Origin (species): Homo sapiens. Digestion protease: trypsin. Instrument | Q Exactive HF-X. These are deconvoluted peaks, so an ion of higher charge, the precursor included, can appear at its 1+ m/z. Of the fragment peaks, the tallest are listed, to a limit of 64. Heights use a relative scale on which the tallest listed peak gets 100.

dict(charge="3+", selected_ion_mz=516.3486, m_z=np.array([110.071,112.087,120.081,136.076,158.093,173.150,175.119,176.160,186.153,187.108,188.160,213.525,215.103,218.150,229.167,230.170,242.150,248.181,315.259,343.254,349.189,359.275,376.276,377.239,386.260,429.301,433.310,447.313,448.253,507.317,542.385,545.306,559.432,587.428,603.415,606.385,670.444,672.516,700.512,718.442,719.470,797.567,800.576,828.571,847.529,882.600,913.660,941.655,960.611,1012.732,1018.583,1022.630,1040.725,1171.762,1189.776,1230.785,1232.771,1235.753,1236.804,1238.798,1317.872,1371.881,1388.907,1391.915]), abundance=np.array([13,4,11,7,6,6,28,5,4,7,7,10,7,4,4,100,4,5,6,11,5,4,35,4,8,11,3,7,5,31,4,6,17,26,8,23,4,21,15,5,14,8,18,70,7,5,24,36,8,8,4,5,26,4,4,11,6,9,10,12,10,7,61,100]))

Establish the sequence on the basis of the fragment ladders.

The precursor at m/z 516.3486, charge 3+, has a neutral mass of 1546.024 Da.

For the y series, read from the C-terminus and start from water plus a proton (19.018):
y1 376.276: +357.258 = K(+229.16)
y2 507.317: +131.041 = M
y3 606.385: +99.068 = V
y4 719.470: +113.085 = L/I
y5 847.529: +128.059 = Q
y6 960.611: +113.082 = L/I
The whole peptide (MH+) lies 586.42 above the last y ion, matching K(+229.16) with the terminal +229.16

From the N-terminus, the b series, with one proton (1.007) as its origin:
b1 587.428: +586.421 = K(+229.16) with the terminal +229.16
b2 700.512: +113.084 = L/I
b3 828.571: +128.059 = Q
b4 941.655: +113.084 = L/I
b5 1040.725: +99.070 = V
b6 1171.762: +131.037 = M
From the final b ion to the whole peptide (MH+ minus water): 357.26 = K(+229.16)

The peptide that matches is [+229.1629]-K[+229.1629]IQLVMK[+229.1629], with a calculated mass of 1546.025 Da. These steps cannot tell L from I.

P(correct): 0.99
Fragment matches:
cleaved tag 230.170
b3 828.571
b4 941.655
y1 376.276
y2 507.317
b5 1040.725
b1 587.428
a4 913.660
y3 606.385
a2 672.516
a3 800.576
a1 559.432
b2 700.512
y4 719.470
y6 960.611
a5 1012.732
y5 847.529
b6 1171.762